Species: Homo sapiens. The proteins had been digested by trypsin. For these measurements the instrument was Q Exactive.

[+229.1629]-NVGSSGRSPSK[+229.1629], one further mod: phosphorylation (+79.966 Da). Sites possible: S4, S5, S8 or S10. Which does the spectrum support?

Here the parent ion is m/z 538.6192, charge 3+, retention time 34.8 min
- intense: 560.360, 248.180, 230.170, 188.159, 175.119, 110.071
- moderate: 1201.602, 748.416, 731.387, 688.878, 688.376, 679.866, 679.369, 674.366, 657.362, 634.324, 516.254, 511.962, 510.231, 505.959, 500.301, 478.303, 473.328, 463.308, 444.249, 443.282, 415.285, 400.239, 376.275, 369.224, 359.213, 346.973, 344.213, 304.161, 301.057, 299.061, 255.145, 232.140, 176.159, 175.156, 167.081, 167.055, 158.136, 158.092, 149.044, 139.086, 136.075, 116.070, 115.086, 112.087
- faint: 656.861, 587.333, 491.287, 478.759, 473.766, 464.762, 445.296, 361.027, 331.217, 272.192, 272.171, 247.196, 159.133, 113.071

The modification is on S8: [+229.1629]-NVGSSGRS[+79.9663]PSK[+229.1629]. Ion evidence (y2 at 463.308 and y3 at 560.360) fits S8, not S10. A modification at S8 accounts for b7²⁺ at 444.249, b5 at 674.366 and b6 at 731.387, whereas one at S5 does not. Take b7²⁺ at 444.249, b5 at 674.366 and b6 at 731.387: this evidence fits S8 and not S4.

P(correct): 99%
Peak labels: imm(R-NH3) at 112.087; intact tag at 230.170; y3-NH3²⁺ at 272.171; b1 at 344.213; y1 at 376.275; a2 at 415.285; b2 at 443.282; b7²⁺ at 444.249; y2-H2O at 445.296; y2 at 463.308; b8-H3PO4²⁺ at 478.759; b3 at 500.301; prec-H3PO4³⁺ at 505.959; y3 at 560.360; b4 at 587.333; b5 at 674.366; b6 at 731.387